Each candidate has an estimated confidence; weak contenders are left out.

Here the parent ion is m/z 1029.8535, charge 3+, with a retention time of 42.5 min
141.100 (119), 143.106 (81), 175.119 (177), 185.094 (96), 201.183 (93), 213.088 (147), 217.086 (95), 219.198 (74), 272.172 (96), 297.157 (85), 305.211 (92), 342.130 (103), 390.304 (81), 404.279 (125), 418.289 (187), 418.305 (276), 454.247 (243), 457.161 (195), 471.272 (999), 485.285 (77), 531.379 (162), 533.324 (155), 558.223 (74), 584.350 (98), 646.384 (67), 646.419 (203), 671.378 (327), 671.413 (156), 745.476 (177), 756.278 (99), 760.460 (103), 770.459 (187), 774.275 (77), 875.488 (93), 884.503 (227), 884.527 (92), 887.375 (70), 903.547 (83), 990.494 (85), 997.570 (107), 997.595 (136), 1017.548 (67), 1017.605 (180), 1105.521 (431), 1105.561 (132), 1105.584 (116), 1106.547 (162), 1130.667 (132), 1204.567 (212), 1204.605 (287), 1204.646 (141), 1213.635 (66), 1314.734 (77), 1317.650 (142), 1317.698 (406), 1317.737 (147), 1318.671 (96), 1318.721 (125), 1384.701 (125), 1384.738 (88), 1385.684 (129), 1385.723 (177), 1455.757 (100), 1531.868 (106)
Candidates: {"(+304.21)-LLNDDDDVIPDEDTSELNVSIPGAAR": "confident"}
Elemental formula: C123[13C]7H211N34[15N]O51; Calculated mass: 3086.5198 Da; Matched intensity: 49%; Backbone bonds with an ion: 16 of 25; Observed mass: 3086.539 Da; Residues whose order the peaks leave open: N3-D4, P10-T14, S15-E16, P22-A25
Fragment matches:
y5 471.272
b7 1105.521
b9 1317.698
y7 671.378
b8 1204.605
y5-17 454.247
y9 884.503
y8 770.459
b1 418.289
y1 175.119
b2 531.379
int PD 213.088
y10 997.570
int PDE 342.130
b4 760.460
y6 584.350
int PD-28 185.094
b5 875.488
whole tag 305.211
b6 990.494
int PGAA 297.157
a1 390.304
y12 1213.635

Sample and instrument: This sample is of Arachis hypogaea origin. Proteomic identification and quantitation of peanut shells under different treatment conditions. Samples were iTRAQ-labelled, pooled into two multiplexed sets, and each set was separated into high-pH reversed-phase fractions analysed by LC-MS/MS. Conditions of this sample: run type: fraction series; material: shell; extract: high-pH reversed-phase peptide fraction; itraq channels: mixed treatment conditions. Protease for the digest: trypsin. The measurements were made on TripleTOF 5600.